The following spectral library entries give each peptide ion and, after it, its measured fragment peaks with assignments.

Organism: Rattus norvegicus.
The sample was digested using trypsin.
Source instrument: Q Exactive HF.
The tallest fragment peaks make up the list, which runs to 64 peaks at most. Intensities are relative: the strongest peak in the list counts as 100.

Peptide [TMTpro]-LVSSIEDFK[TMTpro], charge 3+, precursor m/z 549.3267
451.320 100 (y1)
691.431 99 (b4)
673.420 87 (b4-H2O)
120.081 65 (imm(F))
418.298 56 (b1)
598.388 55 (y2)
713.415 48 (y3)
517.367 39 (b2)
604.399 34 (b3)
586.388 32 (b3-H2O)
842.458 26 (y4)
804.515 17 (b5)
1048.585 16 (b7)
655.410 16
305.214 13 (whole tag)
663.436 13 (a4)
824.447 13 (y4-H2O)
786.504 12 (b5-H2O)
235.108 11
230.170 9
388.288 9
173.128 9 (int. SI-CO)
776.520 8 (a5)
390.304 8 (a1)
227.066 6 (int. ED-H2O)
933.558 5 (b6)
1489.761 5
450.317 5
245.077 5 (int. ED)
690.428 4
695.404 4 (y3-H2O)
672.418 4
243.134 4 (int. IE)
199.071 4
358.161 3 (int. IED)
1485.749 3
175.119 3
1014.497 3
201.123 3 (int. SI)
489.371 3 (a2)
233.180 3
661.422 3
740.499 3
215.139 3 (int. IE-CO)
217.082 2 (int. ED-CO)
417.295 2
110.071 2
136.076 2
597.385 2
440.283 2
645.425 2
181.061 2
328.129 2
639.350 2
712.415 2
232.177 2
576.404 2 (a3)
157.061 2
461.305 2
758.509 2
516.363 1
603.395 1
806.438 1
155.118 1
Estimated confidence: confident, 99%

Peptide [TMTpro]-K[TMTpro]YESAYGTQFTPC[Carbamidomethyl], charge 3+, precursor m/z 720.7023
276.101 100 (y2)
1187.692 40 (b5)
179.048 35 (y1)
1407.777 33 (b7)
1636.883 33 (b9)
1350.756 29 (b6)
1508.825 28 (b8)
1490.815 21 (b8-H2O)
120.081 19 (imm(F))
1525.851 16
1618.873 15 (b9-H2O)
1116.655 15 (b4)
1608.888 12 (a9)
1480.828 10 (a8)
1159.697 8 (a5)
1322.760 8 (a6)
1480.757 7
136.076 7 (imm(Y))
1029.622 6 (b3)
1464.802 6
1783.953 6 (b10)
377.149 5 (y3)
1194.633 5
737.517 5 (b1)
1755.956 5 (a10)
230.170 5
1506.835 4
3283.661 4
110.071 4
1251.656 4
1369.732 4
1032.575 4
1352.707 4
1592.859 3
1476.747 3
1169.680 3 (b5-H2O)
1590.877 3
1098.645 3 (b4-H2O)
1003.580 3
1334.693 3
900.580 3 (b2)
3133.552 2
1190.621 2
1627.829 2
842.433 2
1462.746 2
1739.961 2
1026.555 2
3119.513 2
305.215 2 (whole tag)
1452.764 2
1661.833 2
440.282 2
3277.652 2
1462.819 2
3290.675 2
451.320 2
1348.694 2
230.113 2 (int. TQ)
1029.630 2
162.022 2
1247.641 2
1364.712 2
874.506 2
Estimated confidence: confident, 99%